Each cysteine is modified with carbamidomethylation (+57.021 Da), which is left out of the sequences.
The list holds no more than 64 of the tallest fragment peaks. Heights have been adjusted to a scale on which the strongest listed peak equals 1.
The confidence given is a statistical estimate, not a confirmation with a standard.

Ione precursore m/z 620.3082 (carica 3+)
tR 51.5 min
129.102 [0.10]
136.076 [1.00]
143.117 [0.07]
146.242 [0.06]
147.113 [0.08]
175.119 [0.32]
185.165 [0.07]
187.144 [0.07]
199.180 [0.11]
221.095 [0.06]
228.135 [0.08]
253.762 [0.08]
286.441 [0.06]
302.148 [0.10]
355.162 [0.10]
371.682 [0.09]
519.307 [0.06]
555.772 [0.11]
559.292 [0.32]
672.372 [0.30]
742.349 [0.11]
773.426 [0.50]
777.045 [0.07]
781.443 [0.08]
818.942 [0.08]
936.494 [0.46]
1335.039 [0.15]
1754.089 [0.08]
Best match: PGFTAANTYYTLNNGVR [90%]
Elemental formula: C83H123N23O26; Calculated monoisotopic mass: 1857.9010 Da; Matched intensity: 67%; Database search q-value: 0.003; Species: Sordaria macrospora
Annotation: {"136.076": "imm. Y", "773.426": "y7", "936.494": "y8", "175.119": "y1", "559.292": "y5", "672.372": "y6", "742.349": "b8-H2O", "302.148": "b3", "228.135": "internal LN"}

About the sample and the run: Source species: Sordaria macrospora. The sample: genotype: wild type; medium: SWG medium. Proteolytic enzyme: trypsin. Peptides were fragmented with HCD and the spectra were recorded on Q Exactive HF.